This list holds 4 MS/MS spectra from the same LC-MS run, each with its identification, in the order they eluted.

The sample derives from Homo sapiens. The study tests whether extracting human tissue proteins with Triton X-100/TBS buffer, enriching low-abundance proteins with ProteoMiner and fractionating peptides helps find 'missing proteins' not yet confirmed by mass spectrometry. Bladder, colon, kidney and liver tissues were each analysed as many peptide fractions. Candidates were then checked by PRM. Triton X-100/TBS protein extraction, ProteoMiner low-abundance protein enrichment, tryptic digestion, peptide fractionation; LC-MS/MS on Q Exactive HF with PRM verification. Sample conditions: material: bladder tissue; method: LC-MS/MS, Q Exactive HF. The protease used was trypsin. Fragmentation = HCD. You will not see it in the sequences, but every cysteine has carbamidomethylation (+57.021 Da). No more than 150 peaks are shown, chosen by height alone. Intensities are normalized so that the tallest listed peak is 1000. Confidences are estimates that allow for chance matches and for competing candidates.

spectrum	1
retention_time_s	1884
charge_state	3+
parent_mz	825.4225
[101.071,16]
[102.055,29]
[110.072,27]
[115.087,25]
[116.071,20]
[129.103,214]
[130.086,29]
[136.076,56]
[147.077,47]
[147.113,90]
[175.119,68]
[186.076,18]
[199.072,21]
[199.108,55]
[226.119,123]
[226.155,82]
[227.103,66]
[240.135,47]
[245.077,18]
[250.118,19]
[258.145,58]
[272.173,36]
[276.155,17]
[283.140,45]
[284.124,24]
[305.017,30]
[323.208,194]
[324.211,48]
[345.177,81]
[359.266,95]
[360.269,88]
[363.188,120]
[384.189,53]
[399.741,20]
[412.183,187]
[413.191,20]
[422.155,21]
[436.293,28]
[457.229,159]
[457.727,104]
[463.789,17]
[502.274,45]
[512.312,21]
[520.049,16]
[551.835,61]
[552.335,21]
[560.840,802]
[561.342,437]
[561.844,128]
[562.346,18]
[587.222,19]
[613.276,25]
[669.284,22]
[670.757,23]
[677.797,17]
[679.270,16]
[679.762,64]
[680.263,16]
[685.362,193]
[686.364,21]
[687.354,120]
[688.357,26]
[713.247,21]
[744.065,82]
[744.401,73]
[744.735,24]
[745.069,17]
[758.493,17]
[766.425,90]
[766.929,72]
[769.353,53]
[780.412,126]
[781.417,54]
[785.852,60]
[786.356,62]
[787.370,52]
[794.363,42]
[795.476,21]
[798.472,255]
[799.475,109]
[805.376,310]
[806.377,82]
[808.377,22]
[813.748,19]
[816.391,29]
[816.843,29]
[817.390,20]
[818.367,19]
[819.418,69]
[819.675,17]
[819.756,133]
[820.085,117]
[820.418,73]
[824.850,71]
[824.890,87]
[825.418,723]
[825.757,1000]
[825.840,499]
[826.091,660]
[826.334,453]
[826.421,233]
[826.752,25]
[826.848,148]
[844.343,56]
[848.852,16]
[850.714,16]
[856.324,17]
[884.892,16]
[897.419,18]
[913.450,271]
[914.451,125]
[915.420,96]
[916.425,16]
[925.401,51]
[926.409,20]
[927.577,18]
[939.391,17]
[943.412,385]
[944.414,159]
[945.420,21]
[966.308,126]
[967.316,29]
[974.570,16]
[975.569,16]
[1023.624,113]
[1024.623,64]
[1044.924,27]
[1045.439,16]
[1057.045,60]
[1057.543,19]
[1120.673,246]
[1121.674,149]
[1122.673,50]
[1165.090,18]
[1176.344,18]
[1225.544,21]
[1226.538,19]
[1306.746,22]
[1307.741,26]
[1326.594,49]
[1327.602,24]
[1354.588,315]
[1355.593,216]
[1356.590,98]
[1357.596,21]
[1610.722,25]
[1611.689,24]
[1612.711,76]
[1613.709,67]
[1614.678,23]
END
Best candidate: EDEARENVPQGEPPKPPLKSEK (prob. 0.99)
Mods: none
Precursor error: +0.3 ppm
Cleavages seen: 12 of 21
Peak identities: 101.071 is Q immonium | 102.055 is a1 | 129.103 is y1-H2O | 130.086 is y1-NH3 | 147.113 is y1 | 199.108 is internal-EP-CO | 226.119 is internal-PQ | 226.155 is internal-PK | 227.103 is internal-EP | 245.077 is b2 | 258.145 is y2-H2O | 276.155 is y2 | 283.140 is internal-PQG | 284.124 is internal-GEP | 323.208 is internal-PPK | 324.211 is internal-PPK M+1 | 345.177 is y3-H2O | 363.188 is y3 | 399.741 is y7(2+) | 412.183 is internal-PQGE | 413.191 is internal-PQGE M+1 | 436.293 is internal-KPPL | 463.789 is y8(2+) | 512.312 is y9(2+) | 551.835 is y10-H2O(2+) | 552.335 is y10-H2O(2+) M+1 | 560.840 is y10(2+) | 561.342 is y10(2+) M+1 | 561.844 is y10(2+) M+2 | 562.346 is y10(2+) M+3 | 613.276 is b11(2+) | 669.284 is b12-NH3(2+) | 677.797 is b12(2+) | 744.065 is y20(3+) | 744.401 is y20(3+) M+1 | 744.735 is y20(3+) M+2 | 745.069 is y20(3+) M+3 | 766.425 is y14(2+) | 766.929 is y14(2+) M+1 | 798.472 is y7 | 799.475 is y7 M+1 | 819.418 is parent-H2O(3+) | 819.756 is parent-H2O(3+) M+1 | 820.085 is parent-H2O(3+) M+2 | 820.418 is parent-H2O(3+) M+3 | 825.418 is parent(3+) | 825.757 is parent(3+) M+1 | 826.091 is parent(3+) M+2 | 826.421 is parent(3+) M+3 | 844.343 is b7 | 915.420 is a8 | 916.425 is a8 M+1 | 925.401 is b8-H2O | 926.409 is b8-H2O M+1 | 943.412 is b8 | 944.414 is b8 M+1 | 945.420 is b8 M+2 | 1023.624 is y9 | 1024.623 is y9 M+1 | 1120.673 is y10 | 1121.674 is y10 M+1 | 1122.673 is y10 M+2 | 1225.544 is b11 | 1226.538 is b11 M+1 | 1306.746 is y12 | 1307.741 is y12 M+1 | 1326.594 is a12 | 1327.602 is a12 M+1 | 1354.588 is b12 | 1355.593 is b12 M+1 | 1356.590 is b12 M+2 | 1357.596 is b12 M+3

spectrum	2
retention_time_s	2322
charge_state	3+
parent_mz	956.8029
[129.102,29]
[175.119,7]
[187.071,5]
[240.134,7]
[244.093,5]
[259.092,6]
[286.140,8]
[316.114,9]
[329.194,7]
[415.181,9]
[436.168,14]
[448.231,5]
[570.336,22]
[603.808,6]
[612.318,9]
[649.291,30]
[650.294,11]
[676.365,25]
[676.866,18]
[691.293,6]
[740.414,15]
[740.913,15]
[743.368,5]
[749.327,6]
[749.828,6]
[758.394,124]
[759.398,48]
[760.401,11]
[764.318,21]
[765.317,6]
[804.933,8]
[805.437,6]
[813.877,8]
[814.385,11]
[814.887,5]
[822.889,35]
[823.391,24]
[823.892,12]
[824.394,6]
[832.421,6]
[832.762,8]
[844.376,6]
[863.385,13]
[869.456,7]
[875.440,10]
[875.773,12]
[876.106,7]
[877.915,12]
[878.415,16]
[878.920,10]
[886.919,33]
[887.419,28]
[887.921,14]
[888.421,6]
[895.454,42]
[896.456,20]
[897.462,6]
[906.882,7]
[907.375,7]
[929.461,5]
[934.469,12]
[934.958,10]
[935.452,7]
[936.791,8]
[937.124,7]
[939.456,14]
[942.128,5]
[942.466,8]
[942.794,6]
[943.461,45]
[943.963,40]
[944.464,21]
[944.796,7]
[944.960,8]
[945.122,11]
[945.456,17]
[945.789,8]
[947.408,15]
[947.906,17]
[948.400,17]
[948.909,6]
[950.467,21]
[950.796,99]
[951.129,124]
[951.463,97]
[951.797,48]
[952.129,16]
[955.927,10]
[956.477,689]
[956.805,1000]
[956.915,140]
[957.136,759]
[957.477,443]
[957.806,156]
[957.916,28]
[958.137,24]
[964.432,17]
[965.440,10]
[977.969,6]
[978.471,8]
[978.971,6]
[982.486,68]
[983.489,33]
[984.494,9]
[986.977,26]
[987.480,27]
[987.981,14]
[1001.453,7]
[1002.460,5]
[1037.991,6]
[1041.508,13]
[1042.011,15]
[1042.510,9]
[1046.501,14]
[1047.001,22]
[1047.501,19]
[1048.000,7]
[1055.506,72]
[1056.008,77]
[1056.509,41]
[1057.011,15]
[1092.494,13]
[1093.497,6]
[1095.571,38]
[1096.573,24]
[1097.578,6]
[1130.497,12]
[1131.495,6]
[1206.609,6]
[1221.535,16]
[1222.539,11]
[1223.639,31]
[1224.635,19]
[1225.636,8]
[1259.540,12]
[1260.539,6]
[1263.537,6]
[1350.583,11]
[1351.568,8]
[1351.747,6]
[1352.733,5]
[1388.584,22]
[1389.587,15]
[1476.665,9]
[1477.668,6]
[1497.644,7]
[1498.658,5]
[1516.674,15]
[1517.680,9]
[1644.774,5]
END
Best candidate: NEETLREEEEEKKQLSHPANFGPR selected as M+1 (prob. 0.90)
Mods: none
Cleavages seen: 15 of 23
Peak identities: 175.119 is y1 | 244.093 is b2 | 259.092 is internal-EE | 329.194 is y3 | 448.231 is y8(2+) | 603.808 is y11-NH3(2+) | 612.318 is y11(2+) | 676.365 is y12(2+) | 676.866 is y12(2+) M+1 | 740.414 is y13(2+) | 740.913 is y13(2+) M+1 | 743.368 is b6 | 758.394 is y7 | 759.398 is y7 M+1 | 760.401 is y7 M+2 | 804.933 is y14(2+) | 805.437 is y14(2+) M+1 | 813.877 is b13-H2O(2+) | 814.385 is b13-H2O(2+) M+1 | 814.887 is b13-H2O(2+) M+2 | 822.889 is b13(2+) | 823.391 is b13(2+) M+1 | 823.892 is b13(2+) M+2 | 824.394 is b13(2+) M+3 | 832.421 is y21(3+) | 832.762 is y21(3+) M+1 | 869.456 is y15(2+) | 875.440 is y22(3+) | 875.773 is y22(3+) M+1 | 876.106 is y22(3+) M+2 | 877.915 is b14-H2O(2+) | 878.415 is b14-H2O(2+) M+1 | 878.920 is b14-H2O(2+) M+2 | 886.919 is b14(2+) | 887.419 is b14(2+) M+1 | 887.921 is b14(2+) M+2 | 888.421 is b14(2+) M+3 | 895.454 is y8 | 896.456 is y8 M+1 | 897.462 is y8 M+2 | 943.461 is b15(2+) | 943.963 is b15(2+) M+1 | 944.464 is b15(2+) M+2 | 944.960 is b15(2+) M+3 | 950.467 is parent-H2O(3+) | 950.796 is parent-NH3(3+) | 951.129 is parent-NH3(3+) M+1 | 951.463 is parent-NH3(3+) M+2 | 951.797 is parent-NH3(3+) M+3 | 977.969 is b16-H2O(2+) | 978.471 is b16-NH3(2+) | 978.971 is b16-NH3(2+) M+1 | 982.486 is y9 | 983.489 is y9 M+1 | 984.494 is y9 M+2 | 986.977 is b16(2+) | 987.480 is b16(2+) M+1 | 987.981 is b16(2+) M+2 | 1001.453 is b8 | 1002.460 is b8 M+1 | 1046.501 is b17-H2O(2+) | 1047.001 is b17-NH3(2+) | 1047.501 is b17-NH3(2+) M+1 | 1048.000 is b17-NH3(2+) M+2 | 1055.506 is b17(2+) | 1056.008 is b17(2+) M+1 | 1056.509 is b17(2+) M+2 | 1057.011 is b17(2+) M+3 | 1095.571 is y10 | 1096.573 is y10 M+1 | 1097.578 is y10 M+2 | 1130.497 is b9 | 1131.495 is b9 M+1 | 1206.609 is y11-NH3 | 1223.639 is y11 | 1224.635 is y11 M+1 | 1225.636 is y11 M+2 | 1259.540 is b10 | 1260.539 is b10 M+1 | 1388.584 is b11 | 1389.587 is b11 M+1 | 1516.674 is b12 | 1517.680 is b12 M+1 | 1644.774 is b13

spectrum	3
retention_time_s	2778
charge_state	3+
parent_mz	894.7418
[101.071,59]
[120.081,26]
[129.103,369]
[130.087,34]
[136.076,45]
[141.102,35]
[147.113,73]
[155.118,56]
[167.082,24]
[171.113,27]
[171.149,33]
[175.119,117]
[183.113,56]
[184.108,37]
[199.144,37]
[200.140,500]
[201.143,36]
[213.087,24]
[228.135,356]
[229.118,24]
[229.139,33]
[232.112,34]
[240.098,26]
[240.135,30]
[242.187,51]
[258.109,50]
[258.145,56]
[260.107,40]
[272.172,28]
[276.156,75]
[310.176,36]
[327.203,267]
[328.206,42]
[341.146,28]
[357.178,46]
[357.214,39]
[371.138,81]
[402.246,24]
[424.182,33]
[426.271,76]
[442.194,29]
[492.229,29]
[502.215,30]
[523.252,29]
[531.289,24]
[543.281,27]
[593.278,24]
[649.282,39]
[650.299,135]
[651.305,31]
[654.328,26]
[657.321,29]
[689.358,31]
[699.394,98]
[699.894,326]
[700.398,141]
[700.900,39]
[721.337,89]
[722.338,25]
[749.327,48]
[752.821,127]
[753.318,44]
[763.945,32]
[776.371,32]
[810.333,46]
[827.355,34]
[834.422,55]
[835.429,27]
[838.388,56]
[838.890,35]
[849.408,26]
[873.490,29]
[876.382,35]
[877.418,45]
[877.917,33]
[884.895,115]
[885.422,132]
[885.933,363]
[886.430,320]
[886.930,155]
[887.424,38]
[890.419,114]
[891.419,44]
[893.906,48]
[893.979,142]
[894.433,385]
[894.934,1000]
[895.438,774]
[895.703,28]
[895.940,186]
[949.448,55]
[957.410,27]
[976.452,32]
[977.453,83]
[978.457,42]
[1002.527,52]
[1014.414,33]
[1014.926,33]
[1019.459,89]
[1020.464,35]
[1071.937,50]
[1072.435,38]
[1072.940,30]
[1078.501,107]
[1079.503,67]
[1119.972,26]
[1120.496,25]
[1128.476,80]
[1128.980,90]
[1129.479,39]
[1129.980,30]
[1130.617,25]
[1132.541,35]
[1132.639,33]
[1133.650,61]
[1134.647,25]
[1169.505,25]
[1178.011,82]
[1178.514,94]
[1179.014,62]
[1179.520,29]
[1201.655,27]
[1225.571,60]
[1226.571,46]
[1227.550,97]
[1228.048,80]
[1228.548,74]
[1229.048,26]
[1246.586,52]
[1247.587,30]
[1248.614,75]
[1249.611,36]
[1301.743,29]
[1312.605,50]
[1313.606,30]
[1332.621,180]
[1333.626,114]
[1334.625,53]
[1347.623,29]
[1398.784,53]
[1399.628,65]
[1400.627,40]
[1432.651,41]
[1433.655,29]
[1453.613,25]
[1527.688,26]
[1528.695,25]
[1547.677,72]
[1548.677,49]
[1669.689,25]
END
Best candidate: NIVVIDDDKSETCNEDLAGTTDEK selected as M+1 (prob. 0.90)
Mods: only the fixed ones
Cleavages seen: 16 of 23
Peak identities: 129.103 is y1-H2O | 130.087 is y1-NH3 | 147.113 is y1 | 200.140 is a2 | 201.143 is a2 M+1 | 228.135 is b2 | 229.139 is b2 M+1 | 258.145 is y2-H2O | 276.156 is y2 | 310.176 is b3-NH3 | 327.203 is b3 | 328.206 is b3 M+1 | 357.178 is internal-DLAG | 426.271 is b4 | 492.229 is y4 | 593.278 is y5 | 650.299 is y6 | 651.305 is y6 M+1 | 721.337 is y7 | 722.338 is y7 M+1 | 834.422 is y8 | 835.429 is y8 M+1 | 949.448 is y9 | 1014.414 is y18(2+) | 1071.937 is y19(2+) | 1072.435 is y19(2+) M+1 | 1072.940 is y19(2+) M+2 | 1078.501 is y10 | 1079.503 is y10 M+1 | 1119.972 is y20-NH3(2+) | 1128.476 is y20(2+) | 1128.980 is y20(2+) M+1 | 1129.479 is y20(2+) M+2 | 1129.980 is y20(2+) M+3 | 1169.505 is y21-NH3(2+) | 1178.011 is y21(2+) | 1178.514 is y21(2+) M+1 | 1179.014 is y21(2+) M+2 | 1179.520 is y21(2+) M+3 | 1227.550 is y22(2+) | 1228.048 is y22(2+) M+1 | 1228.548 is y22(2+) M+2 | 1229.048 is y22(2+) M+3 | 1453.613 is y13 | 1669.689 is y15

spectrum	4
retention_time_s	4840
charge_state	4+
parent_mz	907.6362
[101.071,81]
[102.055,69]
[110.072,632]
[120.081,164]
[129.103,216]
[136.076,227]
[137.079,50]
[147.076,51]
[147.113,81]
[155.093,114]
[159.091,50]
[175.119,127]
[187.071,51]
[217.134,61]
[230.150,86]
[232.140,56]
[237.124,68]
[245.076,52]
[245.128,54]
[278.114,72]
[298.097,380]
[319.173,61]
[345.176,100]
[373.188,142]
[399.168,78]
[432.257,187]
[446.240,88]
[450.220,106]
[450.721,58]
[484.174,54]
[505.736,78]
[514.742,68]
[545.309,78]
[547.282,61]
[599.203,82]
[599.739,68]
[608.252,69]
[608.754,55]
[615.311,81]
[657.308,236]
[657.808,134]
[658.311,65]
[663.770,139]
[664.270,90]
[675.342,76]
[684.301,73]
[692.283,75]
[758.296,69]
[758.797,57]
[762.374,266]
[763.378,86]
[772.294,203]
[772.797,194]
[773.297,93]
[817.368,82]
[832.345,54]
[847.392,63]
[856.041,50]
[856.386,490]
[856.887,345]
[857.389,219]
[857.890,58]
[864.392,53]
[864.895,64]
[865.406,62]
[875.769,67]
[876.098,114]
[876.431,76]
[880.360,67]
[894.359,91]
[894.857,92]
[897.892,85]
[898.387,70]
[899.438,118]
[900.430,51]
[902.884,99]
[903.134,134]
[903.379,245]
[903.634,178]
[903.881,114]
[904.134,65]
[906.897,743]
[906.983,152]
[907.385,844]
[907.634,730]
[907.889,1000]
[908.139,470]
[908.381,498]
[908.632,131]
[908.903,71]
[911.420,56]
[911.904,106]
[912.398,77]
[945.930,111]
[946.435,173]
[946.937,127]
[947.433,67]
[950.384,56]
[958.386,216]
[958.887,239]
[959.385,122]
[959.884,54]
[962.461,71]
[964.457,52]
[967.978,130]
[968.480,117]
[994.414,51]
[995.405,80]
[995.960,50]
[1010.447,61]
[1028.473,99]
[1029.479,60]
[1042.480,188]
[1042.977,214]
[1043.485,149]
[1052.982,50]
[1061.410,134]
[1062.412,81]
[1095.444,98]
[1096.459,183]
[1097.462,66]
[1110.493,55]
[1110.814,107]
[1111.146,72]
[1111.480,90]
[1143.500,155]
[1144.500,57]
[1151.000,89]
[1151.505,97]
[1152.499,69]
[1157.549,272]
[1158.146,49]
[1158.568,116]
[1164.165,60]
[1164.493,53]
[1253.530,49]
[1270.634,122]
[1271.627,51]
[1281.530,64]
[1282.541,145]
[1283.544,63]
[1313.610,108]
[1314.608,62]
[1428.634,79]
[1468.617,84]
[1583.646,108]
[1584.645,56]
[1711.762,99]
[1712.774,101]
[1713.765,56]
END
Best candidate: HCWDTFVDHQGCPFQPWDGLDEHSQDLSGR selected as M+1 (prob. 0.90)
Mods: only the fixed ones
Cleavages seen: 22 of 29
Peak identities: 101.071 is Q immonium | 102.055 is E immonium | 110.072 is H immonium | 120.081 is F immonium | 159.091 is W immonium | 175.119 is y1 | 217.134 is internal-PF-CO | 232.140 is y2 | 245.076 is internal-DE | 245.128 is internal-PF | 298.097 is b2 | 319.173 is y3 | 373.188 is internal-PFQ | 399.168 is internal-PWD | 432.257 is y4 | 450.220 is y8(2+) | 450.721 is y8(2+) M+1 | 484.174 is b3 | 505.736 is y9-H2O(2+) | 514.742 is y9(2+) | 547.282 is y5 | 599.203 is b4 | 599.739 is b9(2+) | 657.308 is y12(2+) | 657.808 is y12(2+) M+1 | 658.311 is y12(2+) M+2 | 663.770 is b10(2+) | 664.270 is b10(2+) M+1 | 675.342 is y6 | 684.301 is internal-PWDGLD | 692.283 is b11(2+) | 762.374 is y7 | 763.378 is y7 M+1 | 772.294 is b12(2+) | 772.797 is b12(2+) M+1 | 773.297 is b12(2+) M+2 | 847.392 is y15-H2O(2+) | 856.041 is y22(3+) | 856.386 is y15(2+) | 856.887 is y15(2+) M+1 | 857.389 is y15(2+) M+2 | 857.890 is y15(2+) M+3 | 894.359 is b14(2+) | 894.857 is b14(2+) M+1 | 899.438 is y8 | 902.884 is parent-H2O(4+) | 903.134 is parent-NH3(4+) | 903.379 is parent-NH3(4+) M+1 | 903.634 is parent-NH3(4+) M+2 | 903.881 is parent-NH3(4+) M+3 | 907.385 is parent(4+) | 907.634 is parent(4+) M+1 | 907.889 is parent(4+) M+2 | 908.139 is parent(4+) M+3 | 911.420 is y16-H2O(2+) | 911.904 is y16-NH3(2+) | 912.398 is y16-NH3(2+) M+1 | 958.386 is b15(2+) | 958.887 is b15(2+) M+1 | 959.385 is b15(2+) M+2 | 959.884 is b15(2+) M+3 | 1028.473 is y9 | 1029.479 is y9 M+1 | 1042.480 is y18(2+) | 1042.977 is y18(2+) M+1 | 1043.485 is y18(2+) M+2 | 1061.410 is b8 | 1062.412 is b8 M+1 | 1110.493 is y28(3+) | 1143.500 is y10 | 1144.500 is y10 M+1 | 1151.000 is y20(2+) | 1151.505 is y20(2+) M+1 | 1313.610 is y12 | 1314.608 is y12 M+1 | 1428.634 is y13 | 1711.762 is y15 | 1712.774 is y15 M+1 | 1713.765 is y15 M+2